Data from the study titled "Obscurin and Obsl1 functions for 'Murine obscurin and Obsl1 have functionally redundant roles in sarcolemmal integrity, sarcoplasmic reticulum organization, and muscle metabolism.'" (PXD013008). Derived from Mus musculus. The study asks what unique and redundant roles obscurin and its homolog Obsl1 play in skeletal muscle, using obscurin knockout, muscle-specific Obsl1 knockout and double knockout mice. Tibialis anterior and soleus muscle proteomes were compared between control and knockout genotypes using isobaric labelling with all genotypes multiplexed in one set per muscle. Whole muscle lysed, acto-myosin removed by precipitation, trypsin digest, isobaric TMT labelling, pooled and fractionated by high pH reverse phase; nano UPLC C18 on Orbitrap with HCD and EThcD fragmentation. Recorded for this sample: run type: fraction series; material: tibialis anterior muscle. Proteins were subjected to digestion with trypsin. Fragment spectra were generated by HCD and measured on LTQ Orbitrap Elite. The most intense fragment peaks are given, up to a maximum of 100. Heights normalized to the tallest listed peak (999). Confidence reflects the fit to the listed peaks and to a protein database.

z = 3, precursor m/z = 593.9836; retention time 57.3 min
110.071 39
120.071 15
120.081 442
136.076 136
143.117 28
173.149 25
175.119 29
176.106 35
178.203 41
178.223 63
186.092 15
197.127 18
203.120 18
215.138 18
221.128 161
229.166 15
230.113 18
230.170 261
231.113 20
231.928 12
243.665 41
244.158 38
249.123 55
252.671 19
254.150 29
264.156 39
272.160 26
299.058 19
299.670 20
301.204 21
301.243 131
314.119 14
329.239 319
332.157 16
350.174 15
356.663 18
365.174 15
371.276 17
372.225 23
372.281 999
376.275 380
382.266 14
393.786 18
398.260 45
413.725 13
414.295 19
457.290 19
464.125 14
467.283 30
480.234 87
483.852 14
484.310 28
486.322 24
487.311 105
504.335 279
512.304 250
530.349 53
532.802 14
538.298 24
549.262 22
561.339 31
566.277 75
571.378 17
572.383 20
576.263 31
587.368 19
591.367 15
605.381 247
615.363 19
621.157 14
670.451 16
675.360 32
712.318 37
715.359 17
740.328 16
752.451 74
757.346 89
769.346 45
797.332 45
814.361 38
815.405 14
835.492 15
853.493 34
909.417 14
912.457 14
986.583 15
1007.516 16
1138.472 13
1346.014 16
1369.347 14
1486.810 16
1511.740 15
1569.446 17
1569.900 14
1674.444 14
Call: (+229.16)-VC(+47.98)NYGLTFTQK(+229.16) - probable, 90%
Modifications: a TMT 6/10/11-plex tag on the N-terminus, trioxidation on C2 and a TMT 6/10/11-plex tag on K11
Mass error: +0.6 ppm
Share of listed intensity explained: 60%
Bond coverage: 9 of 10
Protein: Non-selective voltage-gated ion channel VDAC3 (Vdac3, Q60931)
Measured neutral mass: 1778.929 Da
Order not fixed by the main ion series: N3-Y4
Fragment matches: 120.081 imm(F), 376.275 y1, 329.239 b1, 504.335 y2, 230.170 cleaved tag, 512.304 y7(2+), 605.381 y3, 221.128 internal TF-28, 136.076 imm(Y), 301.243 a1, 487.311 y2-17, 757.346 b4, 480.234 b2, 566.277 a3, 752.451 y4, 249.123 internal TF, 797.332 b5-17, 814.361 b5, 244.158 y2-17(2+), 853.493 y5, 576.263 b3-18, 254.150 internal GLT-18, 272.160 internal GLT, 486.322 y2-18, 231.113 internal TF-18, 252.671 y2(2+), 587.368 y3-18, 197.127 internal LT-18, 215.138 internal LT, 230.113 internal TQ, 835.492 y5-18, 350.174 internal TFT